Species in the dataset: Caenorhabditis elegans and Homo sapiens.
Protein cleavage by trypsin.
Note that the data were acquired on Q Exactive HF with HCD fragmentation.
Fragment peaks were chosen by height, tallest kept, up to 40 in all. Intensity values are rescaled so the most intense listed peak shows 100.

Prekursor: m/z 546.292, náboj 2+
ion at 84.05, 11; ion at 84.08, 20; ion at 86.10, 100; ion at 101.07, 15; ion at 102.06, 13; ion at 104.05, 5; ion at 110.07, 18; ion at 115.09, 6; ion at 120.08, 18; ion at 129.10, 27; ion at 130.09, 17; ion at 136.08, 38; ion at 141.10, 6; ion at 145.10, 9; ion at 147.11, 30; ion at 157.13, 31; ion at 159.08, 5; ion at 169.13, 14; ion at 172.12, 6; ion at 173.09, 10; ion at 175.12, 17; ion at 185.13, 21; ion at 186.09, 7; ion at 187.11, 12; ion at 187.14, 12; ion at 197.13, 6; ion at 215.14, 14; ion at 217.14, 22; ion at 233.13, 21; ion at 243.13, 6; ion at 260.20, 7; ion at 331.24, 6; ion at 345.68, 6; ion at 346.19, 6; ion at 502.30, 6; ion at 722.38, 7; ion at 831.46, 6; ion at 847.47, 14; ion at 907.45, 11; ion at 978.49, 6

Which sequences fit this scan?
LAGQFDEAIK, confident, 99%

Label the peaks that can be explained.
84.05 = imm. E-H2O; 84.08 = imm. K-NH3; 86.10 = imm. L/I; 101.07 = imm. Q; 102.06 = imm. E; 120.08 = imm. F; 129.10 = y1-H2O; 130.09 = y1-NH3; 147.11 = y1; 157.13 = a2; 185.13 = b2; 186.09 = GQ internal; 260.20 = y2; 331.24 = y3; 722.38 = y6; 907.45 = y8; 978.49 = y9

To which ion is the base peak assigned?
The ion observed at m/z 86.10 is imm. L/I. It represents the immonium ion of leucine or isoleucine.